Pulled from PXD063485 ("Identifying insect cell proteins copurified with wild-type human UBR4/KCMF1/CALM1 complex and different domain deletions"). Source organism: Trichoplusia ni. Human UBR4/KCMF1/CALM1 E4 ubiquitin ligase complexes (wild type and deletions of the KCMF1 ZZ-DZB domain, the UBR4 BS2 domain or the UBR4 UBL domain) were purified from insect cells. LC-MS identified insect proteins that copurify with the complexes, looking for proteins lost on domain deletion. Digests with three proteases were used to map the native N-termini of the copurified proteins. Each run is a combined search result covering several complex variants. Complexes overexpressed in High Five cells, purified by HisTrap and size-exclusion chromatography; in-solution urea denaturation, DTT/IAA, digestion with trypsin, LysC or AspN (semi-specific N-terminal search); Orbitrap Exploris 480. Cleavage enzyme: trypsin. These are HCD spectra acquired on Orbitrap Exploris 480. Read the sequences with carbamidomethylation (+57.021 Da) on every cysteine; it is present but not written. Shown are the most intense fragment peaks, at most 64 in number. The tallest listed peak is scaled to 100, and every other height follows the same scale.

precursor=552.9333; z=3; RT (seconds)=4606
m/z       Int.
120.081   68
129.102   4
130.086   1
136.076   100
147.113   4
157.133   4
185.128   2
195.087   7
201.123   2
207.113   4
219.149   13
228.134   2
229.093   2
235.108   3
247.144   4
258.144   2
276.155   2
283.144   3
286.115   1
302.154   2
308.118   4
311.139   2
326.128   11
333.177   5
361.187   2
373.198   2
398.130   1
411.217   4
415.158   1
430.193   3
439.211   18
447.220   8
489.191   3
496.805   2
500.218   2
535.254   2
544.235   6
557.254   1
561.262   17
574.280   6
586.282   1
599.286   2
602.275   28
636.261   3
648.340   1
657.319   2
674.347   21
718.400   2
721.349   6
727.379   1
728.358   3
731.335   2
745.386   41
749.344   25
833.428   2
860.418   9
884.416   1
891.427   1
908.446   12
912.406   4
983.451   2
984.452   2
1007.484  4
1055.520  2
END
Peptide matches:
1) HGMIYFYALNNGEK (prob. 99%)
Theoretical neutral mass: 1655.7766 Da; Cleavages seen: 12 of 13; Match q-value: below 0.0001; From protein: LOW QUALITY PROTEIN: baculoviral IAP repeat-containing protein 6-like (LOC113492500, A0A7E5VBV7); Position in protein: 892-905; Species: Trichoplusia ni; Neutral mass: 1655.778 Da; Order not shown by the fragments: H1-G2
Peak identities: y1 = 147.113 | y2 = 276.155 | y3 = 333.177 | y4 = 447.220 | y5 = 561.262 | y6 = 674.347 | y7 = 745.386 | y7²⁺ = 373.198 | y8 = 908.446 | y9 = 1055.520 | b2 = 195.087 | b3 = 326.128 | b4 = 439.211 | b5 = 602.275 | b6 = 749.344 | b7 = 912.406 | b8 = 983.451 | y1-H2O = 129.102 | y1-NH3 = 130.086 | y2-H2O = 258.144 | y4-NH3 = 430.193 | y5-NH3 = 544.235 | y6-NH3 = 657.319 | y7-H2O = 727.379 | y7-NH3 = 728.358 | y8-NH3 = 891.427 | b3-H2O = 308.118 | b6-H2O = 731.335 | a4 = 411.217 | a5 = 574.280 | a6 = 721.349 | a7 = 884.416 | AL-CO internal = 157.133 | AL internal = 185.128 | YA-CO internal = 207.113 | LN internal = 228.134 | NN internal = 229.093 | YA internal = 235.108 | YF-CO internal = 283.144 | NNG internal = 286.115 | GMI internal = 302.154 | YF internal = 311.139 | NNGE internal = 415.158 | imm(F) = 120.081 | imm(Y) = 136.076 | b8 M+1 = 984.452